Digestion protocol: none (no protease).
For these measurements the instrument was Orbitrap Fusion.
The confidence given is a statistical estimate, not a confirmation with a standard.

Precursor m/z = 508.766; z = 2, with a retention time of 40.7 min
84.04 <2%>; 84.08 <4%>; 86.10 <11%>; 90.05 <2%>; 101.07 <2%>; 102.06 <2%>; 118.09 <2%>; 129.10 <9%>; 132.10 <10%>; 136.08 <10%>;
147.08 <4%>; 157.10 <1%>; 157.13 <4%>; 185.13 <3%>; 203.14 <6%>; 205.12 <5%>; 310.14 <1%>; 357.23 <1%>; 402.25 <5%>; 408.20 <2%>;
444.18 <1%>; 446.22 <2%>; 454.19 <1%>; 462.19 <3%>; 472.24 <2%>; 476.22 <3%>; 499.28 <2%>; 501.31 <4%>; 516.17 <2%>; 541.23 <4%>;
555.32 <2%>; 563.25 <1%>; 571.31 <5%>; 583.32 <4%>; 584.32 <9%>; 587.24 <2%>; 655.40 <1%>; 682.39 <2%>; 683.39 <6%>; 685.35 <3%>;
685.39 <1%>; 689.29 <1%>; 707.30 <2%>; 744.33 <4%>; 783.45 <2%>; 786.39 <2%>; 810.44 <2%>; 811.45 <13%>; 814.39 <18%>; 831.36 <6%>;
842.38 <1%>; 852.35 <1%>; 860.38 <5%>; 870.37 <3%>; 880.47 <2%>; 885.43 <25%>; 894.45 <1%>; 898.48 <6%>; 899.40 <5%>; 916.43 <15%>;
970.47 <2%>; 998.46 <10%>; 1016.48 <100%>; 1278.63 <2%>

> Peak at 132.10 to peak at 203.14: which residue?
For a gap of 71.04, the match is alanine (A), with residue mass 71.04.

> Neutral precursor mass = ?
Computed: 1015.517 Da. Method: (m/z − 1.00728) × 2.

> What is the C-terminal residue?
The residue is leucine or isoleucine (L/I).

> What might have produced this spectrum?
1) KVDEVGGEAL (0.99)

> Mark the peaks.
132.10 y1, 203.14 y2, 446.22 y5, 472.24 b4, 571.31 b5, 685.35 b7, 814.39 b8, 885.43 b9, 185.13 y2-H2O, 786.39 a8, 84.04 imm(E-H2O), 84.08 imm(K-NH3), 86.10 imm(L/I), 102.06 imm(E)
Likely also present: ASM[Oxidation]GLSGSYGA, charge 2, m/z 508.72; its peaks: 90.05 y1, 147.08 y2, 310.14 y3, 454.19 y5, 476.22 b5, 541.23 y6, 563.25 b6, 707.30 b8, 870.37 b9